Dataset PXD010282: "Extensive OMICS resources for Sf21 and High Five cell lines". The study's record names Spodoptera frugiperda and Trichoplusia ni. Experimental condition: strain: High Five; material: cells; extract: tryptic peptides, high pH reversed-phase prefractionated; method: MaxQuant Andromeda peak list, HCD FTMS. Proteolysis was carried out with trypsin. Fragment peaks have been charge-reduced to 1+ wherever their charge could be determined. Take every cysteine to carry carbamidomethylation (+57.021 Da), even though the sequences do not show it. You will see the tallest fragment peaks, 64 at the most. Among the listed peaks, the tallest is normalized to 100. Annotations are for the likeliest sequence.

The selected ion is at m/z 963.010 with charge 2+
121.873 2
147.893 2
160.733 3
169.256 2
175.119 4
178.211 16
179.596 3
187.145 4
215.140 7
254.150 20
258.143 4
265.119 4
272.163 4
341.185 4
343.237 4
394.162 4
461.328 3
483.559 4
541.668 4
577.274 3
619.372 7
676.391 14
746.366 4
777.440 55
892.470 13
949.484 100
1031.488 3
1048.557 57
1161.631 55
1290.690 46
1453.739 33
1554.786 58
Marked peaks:
mz,ion
175.119,y1
619.372,y5
676.391,y6
777.440,y7
892.470,y8
949.484,y9
1048.557,y10
1161.631,y11
1290.690,y12
1453.739,y13
1554.786,y14
215.140,b2
272.163,b3
254.150,b3-H2O
746.366,b7-H2O
187.145,a2
258.143,internal TGV
265.119,internal TY
394.162,internal TYE
Hits:
* LTGVTYELVGDTGPPHLR (confidence 99%)
Modifications: none; Calculated monoisotopic mass: 1924.0054 Da; From protein: RISC-loading complex subunit tarbp2-like isoform X1 (LOC113508570, A0A7E5X506); Observed mass: 1924.005 Da; Stretches of unproven order: L1-T2, P14-L17